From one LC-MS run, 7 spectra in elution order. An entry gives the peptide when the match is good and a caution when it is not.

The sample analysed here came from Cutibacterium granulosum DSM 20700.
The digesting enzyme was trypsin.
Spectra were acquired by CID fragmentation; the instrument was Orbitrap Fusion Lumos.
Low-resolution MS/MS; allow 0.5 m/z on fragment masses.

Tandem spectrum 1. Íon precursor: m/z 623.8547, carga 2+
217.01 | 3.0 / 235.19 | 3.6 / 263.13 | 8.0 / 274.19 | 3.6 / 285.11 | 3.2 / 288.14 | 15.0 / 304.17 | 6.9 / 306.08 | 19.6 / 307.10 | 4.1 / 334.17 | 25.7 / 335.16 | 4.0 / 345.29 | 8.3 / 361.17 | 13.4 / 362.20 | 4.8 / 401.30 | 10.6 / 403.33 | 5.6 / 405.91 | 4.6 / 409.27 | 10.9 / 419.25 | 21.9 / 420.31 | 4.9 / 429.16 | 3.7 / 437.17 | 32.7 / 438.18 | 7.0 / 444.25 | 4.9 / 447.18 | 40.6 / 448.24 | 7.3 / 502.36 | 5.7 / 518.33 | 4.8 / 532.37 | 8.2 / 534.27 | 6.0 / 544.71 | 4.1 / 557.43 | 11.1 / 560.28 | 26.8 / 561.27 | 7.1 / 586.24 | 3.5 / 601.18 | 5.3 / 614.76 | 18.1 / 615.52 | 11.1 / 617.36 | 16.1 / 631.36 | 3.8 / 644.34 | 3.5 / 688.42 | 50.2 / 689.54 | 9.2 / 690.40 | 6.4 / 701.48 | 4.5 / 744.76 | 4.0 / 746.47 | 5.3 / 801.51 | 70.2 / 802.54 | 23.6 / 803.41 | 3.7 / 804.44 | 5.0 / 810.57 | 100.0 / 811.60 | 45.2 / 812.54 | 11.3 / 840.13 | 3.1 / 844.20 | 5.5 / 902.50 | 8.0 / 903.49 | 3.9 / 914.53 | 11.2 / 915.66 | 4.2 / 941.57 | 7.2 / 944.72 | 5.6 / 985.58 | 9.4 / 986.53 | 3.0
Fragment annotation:
810.57 y_8
811.60 y_8 isotope
437.17 b_4
419.25 b_4-H2O
306.08 b_3
614.76 precursor-H2O++
288.14 b_3-H2O
557.43 y_5
409.27 a_4
345.29 y_3
902.50 b_9
941.57 y_9
438.18 b_4 isotope
690.40 b_7
534.27 b_5
420.31 b_4-H2O isotope
444.25 y_4
405.91 y_8++
903.49 b_9 isotope
803.41 b_8
274.19 y_2
Best match: ASFMPGVLVAVR
Confidence in the match: very strong
Modified residues: none; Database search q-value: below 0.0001

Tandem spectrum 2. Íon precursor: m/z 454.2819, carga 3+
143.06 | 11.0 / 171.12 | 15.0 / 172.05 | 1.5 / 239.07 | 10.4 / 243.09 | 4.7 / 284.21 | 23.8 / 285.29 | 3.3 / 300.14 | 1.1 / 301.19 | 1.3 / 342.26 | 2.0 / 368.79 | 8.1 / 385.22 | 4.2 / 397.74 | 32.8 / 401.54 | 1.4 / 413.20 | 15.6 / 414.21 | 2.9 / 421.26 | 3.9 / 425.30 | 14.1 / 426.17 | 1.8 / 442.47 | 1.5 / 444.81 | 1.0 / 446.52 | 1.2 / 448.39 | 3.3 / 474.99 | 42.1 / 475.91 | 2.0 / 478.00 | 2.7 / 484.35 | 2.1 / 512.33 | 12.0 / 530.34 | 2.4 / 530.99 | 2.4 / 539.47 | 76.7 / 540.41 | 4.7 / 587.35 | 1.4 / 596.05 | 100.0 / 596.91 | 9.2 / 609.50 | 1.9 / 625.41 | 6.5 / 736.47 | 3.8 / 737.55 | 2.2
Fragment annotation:
596.05 y_10++
539.47 y_9++
474.99 y_8++
397.74 y_10+++
284.21 b_3
413.20 b_4
171.12 b_2
425.30 y_3
512.33 b_5
143.06 a_2
368.79 y_6++
625.41 b_6
385.22 a_4
736.47 y_6
448.39 precursor-H2O+++
414.21 b_4 isotope
530.34 y_9-H2O++
737.55 y_6 isotope
484.35 a_5
426.17 y_3 isotope
Best match: GLLEVLPLTHIR
Confidence in the match: very strong
Modified residues: none; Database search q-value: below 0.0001

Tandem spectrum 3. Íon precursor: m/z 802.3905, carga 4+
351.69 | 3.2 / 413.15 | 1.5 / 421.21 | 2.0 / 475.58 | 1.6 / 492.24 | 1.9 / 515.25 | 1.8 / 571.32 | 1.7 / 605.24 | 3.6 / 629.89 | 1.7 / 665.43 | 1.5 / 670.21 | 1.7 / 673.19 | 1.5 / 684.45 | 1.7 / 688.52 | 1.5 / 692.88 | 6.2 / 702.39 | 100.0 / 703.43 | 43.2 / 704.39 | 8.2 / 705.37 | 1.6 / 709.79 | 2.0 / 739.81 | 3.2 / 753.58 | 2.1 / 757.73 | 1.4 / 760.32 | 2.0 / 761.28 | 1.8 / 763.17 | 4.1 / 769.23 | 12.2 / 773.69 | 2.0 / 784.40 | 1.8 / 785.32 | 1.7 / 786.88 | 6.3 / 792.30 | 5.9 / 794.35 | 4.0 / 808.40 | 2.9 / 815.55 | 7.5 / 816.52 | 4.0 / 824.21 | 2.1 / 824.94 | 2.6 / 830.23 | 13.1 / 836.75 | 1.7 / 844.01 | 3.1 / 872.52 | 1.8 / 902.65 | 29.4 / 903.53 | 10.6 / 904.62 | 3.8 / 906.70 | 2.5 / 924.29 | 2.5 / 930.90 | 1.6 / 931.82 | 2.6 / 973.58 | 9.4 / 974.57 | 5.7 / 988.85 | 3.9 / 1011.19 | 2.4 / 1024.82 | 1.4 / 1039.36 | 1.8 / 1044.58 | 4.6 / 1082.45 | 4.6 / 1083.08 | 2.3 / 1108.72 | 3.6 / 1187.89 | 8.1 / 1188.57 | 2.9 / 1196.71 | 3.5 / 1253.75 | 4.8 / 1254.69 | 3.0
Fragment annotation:
702.39 y_6
703.43 y_6 isotope
902.65 b_17++ or y_8
769.23 b_23+++
973.58 y_9
1187.89 b_24-H2O++ or b_24-NH3++
815.55 y_7
974.57 y_9 isotope
1044.58 y_10
816.52 y_7 isotope
1196.71 b_24++
808.40 b_15++
Best match: HLGLPDSVTVC(cam)HDIAGMGNTSAASIPIAMDR
Confidence in the match: very strong
Modified residues: carbamidomethylation on C11; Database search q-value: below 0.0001

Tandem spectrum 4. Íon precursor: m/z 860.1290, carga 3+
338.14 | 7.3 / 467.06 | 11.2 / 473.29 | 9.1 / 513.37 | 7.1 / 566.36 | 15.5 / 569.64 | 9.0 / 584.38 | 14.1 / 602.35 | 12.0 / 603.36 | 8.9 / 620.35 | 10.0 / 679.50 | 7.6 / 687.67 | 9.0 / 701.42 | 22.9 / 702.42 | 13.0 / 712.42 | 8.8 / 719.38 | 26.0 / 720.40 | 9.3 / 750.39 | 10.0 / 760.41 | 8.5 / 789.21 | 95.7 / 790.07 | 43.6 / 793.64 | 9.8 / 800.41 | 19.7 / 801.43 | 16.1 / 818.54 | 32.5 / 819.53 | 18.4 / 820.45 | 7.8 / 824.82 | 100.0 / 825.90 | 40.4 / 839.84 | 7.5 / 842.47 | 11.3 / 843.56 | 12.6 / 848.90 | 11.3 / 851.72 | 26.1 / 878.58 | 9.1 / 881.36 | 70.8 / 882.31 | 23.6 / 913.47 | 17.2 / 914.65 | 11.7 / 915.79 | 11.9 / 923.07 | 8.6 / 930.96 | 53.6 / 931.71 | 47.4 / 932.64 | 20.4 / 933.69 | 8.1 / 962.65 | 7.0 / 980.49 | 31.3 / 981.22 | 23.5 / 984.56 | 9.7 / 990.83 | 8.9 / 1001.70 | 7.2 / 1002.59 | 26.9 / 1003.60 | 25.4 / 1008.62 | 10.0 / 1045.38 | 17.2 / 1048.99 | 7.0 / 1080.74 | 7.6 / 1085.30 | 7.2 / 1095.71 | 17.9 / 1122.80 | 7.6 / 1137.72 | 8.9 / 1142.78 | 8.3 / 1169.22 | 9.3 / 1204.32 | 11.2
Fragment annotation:
824.82 y_16++
789.21 y_15++
881.36 y_17++
930.96 y_18++
931.71 b_8
818.54 b_7
980.49 y_19++
1002.59 b_9
719.38 b_6
701.42 b_6-H2O
932.64 b_8 isotope
800.41 b_7-H2O
819.53 b_7 isotope
913.47 b_8-H2O
702.42 b_6-H2O isotope
602.35 b_5-H2O
914.65 b_8-H2O isotope
620.35 b_5
984.56 b_9-H2O
720.40 b_6 isotope
473.29 b_4-H2O
1080.74 b_20++
Best match: EIFTEVVIAPGYEDGALEILSGKK
Confidence in the match: weak

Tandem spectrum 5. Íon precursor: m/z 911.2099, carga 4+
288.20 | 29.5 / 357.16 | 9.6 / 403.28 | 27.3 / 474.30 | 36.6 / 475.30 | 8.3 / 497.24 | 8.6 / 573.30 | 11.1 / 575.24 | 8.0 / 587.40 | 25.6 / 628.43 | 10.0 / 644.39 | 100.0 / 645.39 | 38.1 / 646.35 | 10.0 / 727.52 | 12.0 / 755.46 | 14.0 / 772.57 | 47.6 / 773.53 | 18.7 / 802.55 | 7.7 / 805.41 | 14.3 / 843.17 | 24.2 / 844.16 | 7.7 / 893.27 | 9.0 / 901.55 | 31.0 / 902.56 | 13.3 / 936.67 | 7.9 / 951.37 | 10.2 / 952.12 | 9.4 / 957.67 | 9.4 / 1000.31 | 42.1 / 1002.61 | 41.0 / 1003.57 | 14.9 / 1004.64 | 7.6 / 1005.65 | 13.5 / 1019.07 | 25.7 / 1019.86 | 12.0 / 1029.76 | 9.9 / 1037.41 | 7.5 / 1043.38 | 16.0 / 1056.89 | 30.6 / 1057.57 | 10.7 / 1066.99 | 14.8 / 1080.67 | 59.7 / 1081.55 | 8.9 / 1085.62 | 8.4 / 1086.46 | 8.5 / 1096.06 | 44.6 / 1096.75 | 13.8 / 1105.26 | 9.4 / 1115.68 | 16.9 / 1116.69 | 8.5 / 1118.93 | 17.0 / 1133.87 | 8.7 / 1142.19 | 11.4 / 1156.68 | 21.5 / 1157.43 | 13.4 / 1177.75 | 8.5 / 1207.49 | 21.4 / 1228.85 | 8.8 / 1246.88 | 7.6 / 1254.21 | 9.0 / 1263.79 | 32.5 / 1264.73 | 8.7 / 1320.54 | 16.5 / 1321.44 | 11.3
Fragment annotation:
644.39 y_6
1080.67 b_31+++
772.57 y_7
1002.61 y_9
645.39 y_6 isotope
474.30 y_4
901.55 y_8
1056.89 b_30+++
288.20 y_2
403.28 y_3
587.40 y_5
1156.68 b_12
1207.49 b_23++
773.53 y_7 isotope
1115.68 y_10
1003.57 y_9 isotope
755.46 y_7-NH3
902.56 y_8 isotope
1228.85 y_11
1116.69 y_10 isotope
475.30 y_4 isotope
Best match: NGAISAIVPM(ox)VSHVDHTEHDGMVIITEQGIADLR
Confidence in the match: moderate
Lower-ranked matches: NGAISAIVPMVSHVDHTEHDGM(ox)VIITEQGIADLR [very weak]
Same sequence; the site is what is uncertain.

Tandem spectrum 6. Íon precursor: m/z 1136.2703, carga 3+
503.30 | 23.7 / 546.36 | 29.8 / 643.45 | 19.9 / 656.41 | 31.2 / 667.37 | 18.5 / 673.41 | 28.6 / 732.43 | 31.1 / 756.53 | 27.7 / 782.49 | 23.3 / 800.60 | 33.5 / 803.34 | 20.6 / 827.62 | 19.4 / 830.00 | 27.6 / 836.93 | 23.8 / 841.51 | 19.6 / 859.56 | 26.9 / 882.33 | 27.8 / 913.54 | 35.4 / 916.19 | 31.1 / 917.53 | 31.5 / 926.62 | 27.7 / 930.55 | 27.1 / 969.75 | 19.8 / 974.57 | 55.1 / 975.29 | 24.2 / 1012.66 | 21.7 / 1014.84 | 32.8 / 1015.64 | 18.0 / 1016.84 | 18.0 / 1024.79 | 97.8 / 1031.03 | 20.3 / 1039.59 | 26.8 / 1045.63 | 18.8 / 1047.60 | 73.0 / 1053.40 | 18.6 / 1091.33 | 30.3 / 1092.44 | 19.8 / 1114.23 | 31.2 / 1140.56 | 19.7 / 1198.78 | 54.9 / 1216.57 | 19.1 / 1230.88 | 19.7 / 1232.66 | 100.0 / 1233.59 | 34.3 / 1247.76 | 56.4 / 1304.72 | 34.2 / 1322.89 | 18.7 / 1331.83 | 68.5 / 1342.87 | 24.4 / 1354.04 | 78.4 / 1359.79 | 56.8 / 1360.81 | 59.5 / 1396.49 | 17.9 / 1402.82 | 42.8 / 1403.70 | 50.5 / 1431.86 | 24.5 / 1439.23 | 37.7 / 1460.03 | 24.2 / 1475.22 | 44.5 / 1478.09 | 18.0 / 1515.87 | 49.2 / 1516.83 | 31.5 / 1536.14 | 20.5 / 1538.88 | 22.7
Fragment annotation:
1354.04 y_26++
1247.76 y_24++
974.57 y_9
1475.22 b_30++
1439.23 y_28++
913.54 b_10
800.60 b_9
1091.33 y_21++
546.36 y_5
859.56 y_8
1460.03 y_14
503.30 a_6
782.49 b_9-H2O
1538.88 b_31++ or y_30-H2O++
1012.66 b_11
1031.03 b_21++
1140.56 y_22++ or y_11-H2O
841.51 y_8-H2O
Best match: LAGAFAGIVLVDVPADHVSDLSTALDELASQGVR
Confidence in the match: strong
Modified residues: none; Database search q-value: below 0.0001

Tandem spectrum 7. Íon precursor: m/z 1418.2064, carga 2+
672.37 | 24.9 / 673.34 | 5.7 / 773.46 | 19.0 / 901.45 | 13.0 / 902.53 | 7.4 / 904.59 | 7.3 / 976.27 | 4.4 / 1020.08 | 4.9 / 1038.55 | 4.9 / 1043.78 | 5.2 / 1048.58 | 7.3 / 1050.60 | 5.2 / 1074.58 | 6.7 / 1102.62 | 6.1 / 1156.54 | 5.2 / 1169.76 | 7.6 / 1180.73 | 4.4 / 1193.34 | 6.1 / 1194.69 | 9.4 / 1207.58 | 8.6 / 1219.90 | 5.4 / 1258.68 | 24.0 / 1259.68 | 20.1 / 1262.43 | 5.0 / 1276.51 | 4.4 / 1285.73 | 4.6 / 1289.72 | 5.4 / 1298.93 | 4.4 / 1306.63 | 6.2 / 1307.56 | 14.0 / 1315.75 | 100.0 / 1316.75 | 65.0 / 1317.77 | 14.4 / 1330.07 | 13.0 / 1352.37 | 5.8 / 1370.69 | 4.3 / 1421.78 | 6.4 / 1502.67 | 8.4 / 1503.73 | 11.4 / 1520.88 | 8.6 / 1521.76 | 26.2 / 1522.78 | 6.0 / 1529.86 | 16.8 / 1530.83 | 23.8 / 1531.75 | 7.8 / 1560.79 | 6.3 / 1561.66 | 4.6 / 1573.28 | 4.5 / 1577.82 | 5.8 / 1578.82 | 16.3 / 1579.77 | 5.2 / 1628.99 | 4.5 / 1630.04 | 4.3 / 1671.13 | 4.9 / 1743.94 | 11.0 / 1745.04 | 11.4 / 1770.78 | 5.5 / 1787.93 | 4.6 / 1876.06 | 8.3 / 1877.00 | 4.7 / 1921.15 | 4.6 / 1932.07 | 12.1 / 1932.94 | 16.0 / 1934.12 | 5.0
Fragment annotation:
1315.75 y_12
1316.75 y_12 isotope
672.37 y_6
1258.68 y_11
1259.68 y_11 isotope
773.46 y_7 or b_8-H2O
1529.86 y_14
1932.94 y_18 isotope
901.45 y_8
1932.07 y_18
1503.73 b_15-NH3
1745.04 y_16 isotope
1743.94 y_16
1520.88 b_15
1207.58 b_12
1502.67 b_15-H2O
902.53 y_8 isotope
904.59 b_9
1048.58 y_9
1074.58 b_11-H2O
1421.78 b_14
1560.79 b_16-NH3
1306.63 b_13
1577.82 b_16
673.34 y_6 isotope
1289.72 b_13-NH3
1561.66 b_16-NH3 isotope
1787.93 b_18
1628.99 y_15
1630.04 y_15 isotope
Best match: VVATAYADLGMDVDVGPLFQTPEEAAR
Confidence in the match: strong
Modified residues: none; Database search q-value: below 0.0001